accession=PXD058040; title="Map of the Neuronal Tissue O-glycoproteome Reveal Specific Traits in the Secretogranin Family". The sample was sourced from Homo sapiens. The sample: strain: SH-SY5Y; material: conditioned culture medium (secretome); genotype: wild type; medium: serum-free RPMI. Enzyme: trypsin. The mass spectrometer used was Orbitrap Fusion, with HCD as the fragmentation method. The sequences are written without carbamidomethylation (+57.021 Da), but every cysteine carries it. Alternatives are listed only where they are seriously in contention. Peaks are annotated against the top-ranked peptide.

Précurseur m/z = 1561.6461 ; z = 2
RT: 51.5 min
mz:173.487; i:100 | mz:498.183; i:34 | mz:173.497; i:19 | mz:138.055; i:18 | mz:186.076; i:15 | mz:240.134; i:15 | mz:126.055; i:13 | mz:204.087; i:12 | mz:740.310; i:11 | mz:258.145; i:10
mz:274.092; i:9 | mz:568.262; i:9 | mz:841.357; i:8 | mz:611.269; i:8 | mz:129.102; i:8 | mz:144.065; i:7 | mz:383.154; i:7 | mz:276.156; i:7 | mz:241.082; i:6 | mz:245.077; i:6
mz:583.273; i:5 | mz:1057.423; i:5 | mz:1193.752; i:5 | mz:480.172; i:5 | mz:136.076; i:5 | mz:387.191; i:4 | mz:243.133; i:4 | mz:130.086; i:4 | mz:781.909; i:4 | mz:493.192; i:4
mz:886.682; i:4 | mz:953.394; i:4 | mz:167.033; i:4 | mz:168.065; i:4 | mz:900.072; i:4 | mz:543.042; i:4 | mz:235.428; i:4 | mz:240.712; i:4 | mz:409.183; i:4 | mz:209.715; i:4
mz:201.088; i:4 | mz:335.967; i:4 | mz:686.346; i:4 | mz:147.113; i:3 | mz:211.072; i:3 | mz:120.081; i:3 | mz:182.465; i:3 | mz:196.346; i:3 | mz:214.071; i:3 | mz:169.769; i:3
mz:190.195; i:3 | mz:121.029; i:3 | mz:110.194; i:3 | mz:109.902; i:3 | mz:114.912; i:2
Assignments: 498.183 b5, 240.134 a3, 740.310 b7, 258.145 y2-H2O, 568.262 y4, 841.357 y7, 611.269 b6, 129.102 y1-H2O, 383.154 b4, 276.156 y2, 583.273 a6, 1057.423 y9, 480.172 b5-H2O, 136.076 Y immonium, 387.191 y3-H2O, 130.086 y1-NH3, 493.192 int(FEES), 147.113 y1, 120.081 F immonium
Shortlist:
1. [Gln->pyro-Glu]-QGVDDIEKFEDEGAGFEESSETGDYEEK	90%
Modifications: cyclisation to pyroglutamate on the N-terminus | Elemental formula: C132H188N30O58 | Monoisotopic mass: 3121.2684 Da | Explained intensity: 34% | Bonds covered: 9 of 27 | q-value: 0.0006 | Protein match: Microtubule-associated protein 1B (MAP1B, P46821) | Protein positions: 918-945 | Observed mass: 3121.278 Da | Order not fixed by the main ion series: Q1-D4, K8-S19, S20-E21, T22-D24, Y25-E26